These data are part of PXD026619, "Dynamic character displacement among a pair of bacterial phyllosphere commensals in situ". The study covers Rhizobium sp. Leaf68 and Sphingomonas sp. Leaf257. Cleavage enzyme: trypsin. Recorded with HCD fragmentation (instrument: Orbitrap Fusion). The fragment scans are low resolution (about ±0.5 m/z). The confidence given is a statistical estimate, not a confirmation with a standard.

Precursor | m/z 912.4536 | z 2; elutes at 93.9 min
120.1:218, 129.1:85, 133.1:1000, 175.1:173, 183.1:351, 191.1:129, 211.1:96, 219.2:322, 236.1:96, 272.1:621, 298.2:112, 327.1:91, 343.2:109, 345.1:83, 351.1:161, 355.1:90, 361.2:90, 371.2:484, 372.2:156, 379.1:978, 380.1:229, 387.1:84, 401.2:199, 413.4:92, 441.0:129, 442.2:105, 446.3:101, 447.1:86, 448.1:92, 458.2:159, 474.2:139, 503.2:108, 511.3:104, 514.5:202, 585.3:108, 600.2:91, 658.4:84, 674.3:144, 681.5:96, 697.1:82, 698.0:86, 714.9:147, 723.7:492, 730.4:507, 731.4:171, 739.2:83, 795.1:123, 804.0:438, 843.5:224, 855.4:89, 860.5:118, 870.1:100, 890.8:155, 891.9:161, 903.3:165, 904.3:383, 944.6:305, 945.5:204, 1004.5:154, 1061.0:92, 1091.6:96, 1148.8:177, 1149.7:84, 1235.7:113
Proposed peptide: FAC(+57.02)PISGFTISEIEPR
Posterior probability: 0.99
Not ruled out: none
Mods: carbamidomethylation on C3
Chemical formula: C82H126N20O25S
Monoisotopic mass: 1822.8924 Da
Precursor error: +0.2 ppm
Bond coverage: 10 of 15
From protein: UvrABC system protein A (uvrA, A0A7Y7QTG7)
Observed mass: 1822.893 Da
Stretches of unproven order: F1-A2, P4-I5, S6-G7, S11-I13
Fragment assignments: y1 = 175.1, a2 = 191.1, b2 = 219.2, y2 = 272.1, a3 = 351.1, b3-H2O = 361.2, b3 = 379.1, b3 13C = 380.1, y3 = 401.2, b4-H2O = 458.2, b6-H2O = 658.4, y13++ = 723.7, y6 = 730.4, y6 13C = 731.4, y7 = 843.5, precursor-NH3++ = 904.3, y8 = 944.6, y8 13C = 945.5, y9 = 1091.6, y11 = 1235.7